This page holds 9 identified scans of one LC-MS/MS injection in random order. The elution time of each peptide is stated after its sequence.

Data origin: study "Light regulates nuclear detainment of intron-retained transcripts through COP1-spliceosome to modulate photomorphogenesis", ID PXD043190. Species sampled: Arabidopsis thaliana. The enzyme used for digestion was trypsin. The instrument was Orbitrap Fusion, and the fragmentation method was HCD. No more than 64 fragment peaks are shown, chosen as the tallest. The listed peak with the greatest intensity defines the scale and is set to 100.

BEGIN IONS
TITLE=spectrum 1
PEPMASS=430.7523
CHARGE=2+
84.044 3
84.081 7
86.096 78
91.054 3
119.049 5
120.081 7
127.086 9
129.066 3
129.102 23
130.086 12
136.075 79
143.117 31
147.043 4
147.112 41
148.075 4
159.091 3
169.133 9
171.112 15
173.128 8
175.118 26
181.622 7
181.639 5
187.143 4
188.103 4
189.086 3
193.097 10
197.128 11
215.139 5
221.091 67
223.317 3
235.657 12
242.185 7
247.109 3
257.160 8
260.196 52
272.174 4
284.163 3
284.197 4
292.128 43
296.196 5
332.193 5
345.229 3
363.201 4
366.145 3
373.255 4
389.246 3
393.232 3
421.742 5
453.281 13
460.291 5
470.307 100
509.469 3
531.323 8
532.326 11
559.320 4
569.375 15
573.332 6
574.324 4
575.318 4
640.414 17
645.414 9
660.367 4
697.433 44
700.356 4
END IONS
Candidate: YGAVPVVR
Match confidence: near certain
Ion assignments:
* 470.307 = y4
* 136.075 = Y immonium
* 221.091 = b2
* 697.433 = y7
* 292.128 = b3
* 143.117 = int(AV-CO)
* 175.118 = y1
* 640.414 = y6
* 569.375 = y5
* 171.112 = int(AV)
* 453.281 = y4-NH3
* 235.657 = y4(2+)
* 197.128 = int(VP)
* 193.097 = a2
* 169.133 = int(VP-CO)
* 257.160 = y2-NH3
* 296.196 = int(VPV)
* 421.742 = precursor-H2O(2+)
* 373.255 = y3
* 129.066 = int(GA)
Eluted at 38.8 min

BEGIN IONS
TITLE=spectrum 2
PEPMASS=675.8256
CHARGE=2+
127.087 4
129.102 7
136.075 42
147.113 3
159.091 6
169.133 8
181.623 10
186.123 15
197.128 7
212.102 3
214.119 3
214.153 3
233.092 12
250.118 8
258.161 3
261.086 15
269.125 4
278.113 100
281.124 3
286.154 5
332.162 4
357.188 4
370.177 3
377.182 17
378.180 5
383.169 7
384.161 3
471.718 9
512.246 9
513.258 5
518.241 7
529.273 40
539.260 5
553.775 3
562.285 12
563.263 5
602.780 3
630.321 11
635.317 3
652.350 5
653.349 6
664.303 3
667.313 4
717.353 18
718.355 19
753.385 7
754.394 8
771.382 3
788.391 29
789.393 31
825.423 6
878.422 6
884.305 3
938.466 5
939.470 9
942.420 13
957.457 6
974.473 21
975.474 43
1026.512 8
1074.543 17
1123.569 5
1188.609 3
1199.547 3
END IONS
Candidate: YNVWASTPNGNK
Match confidence: near certain
Ion assignments:
* 278.113 = b2
* 136.075 = Y immonium
* 529.273 = y5
* 788.391 = y8
* 974.473 = y9
* 717.353 = y7
* 377.182 = b3
* 261.086 = b2-NH3
* 186.123 = int(NV-CO)
* 630.321 = y6
* 512.246 = y5-NH3
* 250.118 = a2
* 129.102 = y1-H2O
* 383.169 = int(PNGN)
* 159.091 = W immonium
* 286.154 = int(VW)
* 563.263 = b4
* 269.125 = int(PNG)
* 667.313 = precursor-NH3(2+)
* 147.113 = y1
* 214.119 = int(NV)
* 212.102 = int(PN)
* 258.161 = int(VW-CO)
Eluted at 46.1 min

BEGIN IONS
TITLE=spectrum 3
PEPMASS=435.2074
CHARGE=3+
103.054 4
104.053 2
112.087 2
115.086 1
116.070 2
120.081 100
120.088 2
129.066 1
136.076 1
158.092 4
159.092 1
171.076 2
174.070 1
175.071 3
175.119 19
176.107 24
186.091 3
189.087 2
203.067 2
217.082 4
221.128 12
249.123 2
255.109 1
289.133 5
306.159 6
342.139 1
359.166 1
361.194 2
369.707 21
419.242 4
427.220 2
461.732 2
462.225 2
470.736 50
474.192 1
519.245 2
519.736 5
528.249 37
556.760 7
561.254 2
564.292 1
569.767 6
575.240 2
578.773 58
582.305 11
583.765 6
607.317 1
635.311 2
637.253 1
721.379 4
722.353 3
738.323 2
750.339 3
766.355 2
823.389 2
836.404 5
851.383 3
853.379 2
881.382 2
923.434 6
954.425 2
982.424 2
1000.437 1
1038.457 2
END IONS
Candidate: FTDSDRYIMR
Match confidence: near certain
Ion assignments:
* 120.081 = F immonium
* 578.773 = y9(2+)
* 470.736 = y7(2+)
* 528.249 = y8(2+)
* 369.707 = y5(2+)
* 175.119 = y1
* 221.128 = a2
* 582.305 = y4
* 923.434 = y7-NH3
* 306.159 = y2
* 569.767 = y9-H2O(2+)
* 519.736 = y8-NH3(2+)
* 289.133 = y2-NH3
* 836.404 = y6-NH3
* 419.242 = y3
* 158.092 = y1-NH3
* 217.082 = int(TD)
* 721.379 = y5-NH3
* 175.071 = int(DS-CO)
* 427.220 = y6(2+)
* 189.087 = int(TD-CO)
* 203.067 = int(DS)
* 112.087 = R-NH3 immonium
* 462.225 = y7-NH3(2+)
* 249.123 = b2
* 361.194 = y5-NH3(2+)
* 519.245 = y8-H2O(2+)
* 1038.457 = y8-NH3
* 104.053 = M immonium
* 461.732 = y7-H2O(2+)
* 359.166 = int(SDR)
* 136.076 = Y immonium
* 564.292 = y4-H2O
* 474.192 = int(DSDR)
Eluted at 40.0 min

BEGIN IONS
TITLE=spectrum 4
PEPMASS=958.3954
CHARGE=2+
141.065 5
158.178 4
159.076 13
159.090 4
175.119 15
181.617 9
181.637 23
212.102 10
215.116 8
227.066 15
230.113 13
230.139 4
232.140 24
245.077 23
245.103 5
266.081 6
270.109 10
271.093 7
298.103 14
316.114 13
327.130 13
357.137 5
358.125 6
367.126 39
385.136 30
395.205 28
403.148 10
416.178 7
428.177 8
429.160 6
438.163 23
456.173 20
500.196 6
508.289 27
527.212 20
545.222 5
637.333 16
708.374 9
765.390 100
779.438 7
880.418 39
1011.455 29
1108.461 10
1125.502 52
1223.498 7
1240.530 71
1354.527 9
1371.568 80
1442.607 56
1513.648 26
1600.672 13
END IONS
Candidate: EDASAAMDNMDGAELYGR
Match confidence: near certain
Ion assignments:
* 765.390 = y7
* 1371.568 = y12
* 1240.530 = y11
* 1442.607 = y13
* 1125.502 = y10
* 880.418 = y8
* 385.136 = b4-H2O
* 1011.455 = y9
* 395.205 = y3
* 508.289 = y4
* 1513.648 = y14
* 232.140 = y2
* 245.077 = b2
* 456.173 = b5-H2O
* 527.212 = b6-H2O
* 637.333 = y5
* 227.066 = b2-H2O
* 175.119 = y1
* 298.103 = b3-H2O
* 230.113 = int(ASA)
* 159.076 = int(AS)
* 316.114 = b3
* 1600.672 = y15
* 403.148 = b4
* 1108.461 = y10-NH3
* 212.102 = int(ASA-H2O)
* 708.374 = y6
* 1354.527 = y12-NH3
* 215.116 = y2-NH3
* 1223.498 = y11-NH3
* 141.065 = int(AS-H2O)
* 545.222 = b6
Eluted at 72.5 min

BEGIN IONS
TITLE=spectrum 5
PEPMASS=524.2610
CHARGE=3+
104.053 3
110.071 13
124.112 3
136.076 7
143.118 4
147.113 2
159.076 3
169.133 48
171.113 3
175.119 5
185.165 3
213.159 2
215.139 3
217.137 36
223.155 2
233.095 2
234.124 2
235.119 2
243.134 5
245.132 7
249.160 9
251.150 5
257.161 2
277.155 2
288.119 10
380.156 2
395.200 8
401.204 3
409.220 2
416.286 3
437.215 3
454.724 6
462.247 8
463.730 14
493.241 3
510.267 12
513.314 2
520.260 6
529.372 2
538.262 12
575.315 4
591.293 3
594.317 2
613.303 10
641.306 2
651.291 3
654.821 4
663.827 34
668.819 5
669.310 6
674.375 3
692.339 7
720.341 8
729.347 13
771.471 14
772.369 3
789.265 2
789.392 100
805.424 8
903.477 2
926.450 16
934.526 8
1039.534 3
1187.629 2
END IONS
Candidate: LMTGELHPTEGMVR
Match confidence: near certain
Ion assignments:
* 789.392 = y7
* 217.137 = a2
* 663.827 = y12(2+)
* 926.450 = y8
* 463.730 = y8(2+)
* 110.071 = H immonium
* 729.347 = y13(2+)
* 613.303 = y11(2+)
* 288.119 = int(TGE)
* 395.200 = y7(2+)
* 720.341 = y13-H2O(2+)
* 462.247 = y4
* 692.339 = y6
* 245.132 = b2
* 454.724 = y8-H2O(2+)
* 175.119 = y1
* 243.134 = int(EL)
* 251.150 = int(LH)
* 654.821 = y12-H2O(2+)
* 591.293 = y5
* 1039.534 = y9
* 104.053 = M immonium
* 215.139 = int(EL-CO)
* 437.215 = int(GELH)
* 159.076 = int(TG)
* 772.369 = y7-NH3
* 401.204 = int(TGEL)
* 223.155 = int(LH-CO)
* 257.161 = y2-NH3
* 233.095 = int(MT)
* 235.119 = int(HP)
Eluted at 54.9 min

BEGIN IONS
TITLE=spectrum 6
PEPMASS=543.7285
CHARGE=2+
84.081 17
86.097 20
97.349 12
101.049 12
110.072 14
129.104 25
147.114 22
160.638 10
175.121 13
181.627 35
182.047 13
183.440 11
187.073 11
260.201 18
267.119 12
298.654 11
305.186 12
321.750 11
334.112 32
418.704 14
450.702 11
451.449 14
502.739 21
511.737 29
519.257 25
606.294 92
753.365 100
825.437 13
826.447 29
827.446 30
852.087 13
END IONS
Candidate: ADM[+15.9949]FSESQR
Match confidence: near certain
Ion assignments:
* 753.365 = y6
* 606.294 = y5
* 334.112 = b3
* 511.737 = precursor-CH4SO(2+)
* 519.257 = y4
* 418.704 = y7-CH4SO(2+)
* 175.121 = y1
* 187.073 = b2
* 450.702 = y7(2+)
Eluted at 19.3 min

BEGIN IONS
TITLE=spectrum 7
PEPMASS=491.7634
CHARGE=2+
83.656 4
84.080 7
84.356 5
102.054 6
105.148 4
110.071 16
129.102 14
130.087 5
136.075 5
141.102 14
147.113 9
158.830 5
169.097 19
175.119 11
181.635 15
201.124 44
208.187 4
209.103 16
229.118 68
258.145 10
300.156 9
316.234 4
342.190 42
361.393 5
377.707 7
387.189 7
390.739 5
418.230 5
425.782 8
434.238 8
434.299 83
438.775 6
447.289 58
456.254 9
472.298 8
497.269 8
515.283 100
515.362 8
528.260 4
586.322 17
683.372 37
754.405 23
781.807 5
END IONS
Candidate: VEAPAPPSSK
Match confidence: near certain
Ion assignments:
* 515.283 = y5
* 229.118 = b2
* 201.124 = a2
* 342.190 = y7(2+)
* 683.372 = y7
* 754.405 = y8
* 169.097 = int(AP)
* 586.322 = y6
* 129.102 = y1-H2O
* 141.102 = int(AP-CO)
* 258.145 = y5(2+)
* 300.156 = b3
* 147.113 = y1
* 497.269 = y5-H2O
* 84.080 = K-NH3 immonium
* 377.707 = y8(2+)
* 102.054 = E immonium
* 130.087 = y1-NH3
* 418.230 = y4
Eluted at 23.5 min

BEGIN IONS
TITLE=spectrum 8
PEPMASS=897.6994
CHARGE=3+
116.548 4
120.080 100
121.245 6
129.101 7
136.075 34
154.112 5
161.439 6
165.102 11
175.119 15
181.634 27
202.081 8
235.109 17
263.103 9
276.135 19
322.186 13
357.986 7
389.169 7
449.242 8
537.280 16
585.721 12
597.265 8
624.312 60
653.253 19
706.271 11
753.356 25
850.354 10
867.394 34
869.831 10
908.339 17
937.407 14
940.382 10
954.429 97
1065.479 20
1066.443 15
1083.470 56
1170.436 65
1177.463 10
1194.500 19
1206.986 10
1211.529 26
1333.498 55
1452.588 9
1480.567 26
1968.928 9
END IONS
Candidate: FDSDGRFDDDYFQESNESSQFR
Match confidence: near certain
Ion assignments:
* 120.080 = F immonium
* 954.429 = y8
* 1170.436 = b10
* 624.312 = y5
* 1083.470 = y9
* 1333.498 = b11
* 867.394 = y7
* 136.075 = Y immonium
* 1480.567 = b12
* 1211.529 = y10
* 753.356 = y6
* 276.135 = int(FQ)
* 1194.500 = y10-NH3
* 235.109 = a2
* 537.280 = y4
* 175.119 = y1
* 1066.443 = y9-NH3
* 937.407 = y8-NH3
* 322.186 = y2
* 585.721 = b10(2+)
* 940.382 = b8
* 263.103 = b2
* 202.081 = int(SN)
* 597.265 = y10-H2O(2+)
Eluted at 79.6 min

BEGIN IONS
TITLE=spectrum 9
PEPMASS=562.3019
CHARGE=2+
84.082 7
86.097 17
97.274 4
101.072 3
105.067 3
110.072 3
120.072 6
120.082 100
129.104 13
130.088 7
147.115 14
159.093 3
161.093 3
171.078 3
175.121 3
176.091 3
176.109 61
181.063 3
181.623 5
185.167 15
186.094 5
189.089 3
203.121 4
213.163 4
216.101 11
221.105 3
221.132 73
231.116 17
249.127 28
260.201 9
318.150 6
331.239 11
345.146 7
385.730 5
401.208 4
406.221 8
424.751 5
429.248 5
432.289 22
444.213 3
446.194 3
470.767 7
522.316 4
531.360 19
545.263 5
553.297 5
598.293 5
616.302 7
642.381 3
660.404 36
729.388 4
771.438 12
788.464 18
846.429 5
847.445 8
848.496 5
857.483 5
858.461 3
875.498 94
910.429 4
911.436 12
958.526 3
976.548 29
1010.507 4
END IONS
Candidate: FTSQEVTALK
Match confidence: near certain
Ion assignments:
* 120.082 = F immonium
* 875.498 = y8
* 221.132 = a2
* 660.404 = y6
* 976.548 = y9
* 249.127 = b2
* 432.289 = y4
* 531.360 = y5
* 788.464 = y7
* 231.116 = b2-H2O
* 86.097 = L/I immonium
* 147.115 = y1
* 129.104 = y1-H2O
* 771.438 = y7-NH3
* 216.101 = int(SQ)
* 331.239 = y3
* 260.201 = y2
* 130.088 = y1-NH3
* 345.146 = int(SQE)
* 84.082 = K-NH3 immonium
* 318.150 = b3-H2O
* 857.483 = y8-H2O
* 385.730 = y7-H2O(2+)
* 429.248 = y8-H2O(2+)
* 401.208 = int(EVTA)
* 446.194 = int(TSQE)
* 161.093 = int(TS-CO)
* 444.213 = int(SQEV)
* 189.089 = int(TS)
* 171.078 = int(TS-H2O)
* 101.072 = Q immonium
Eluted at 46.2 min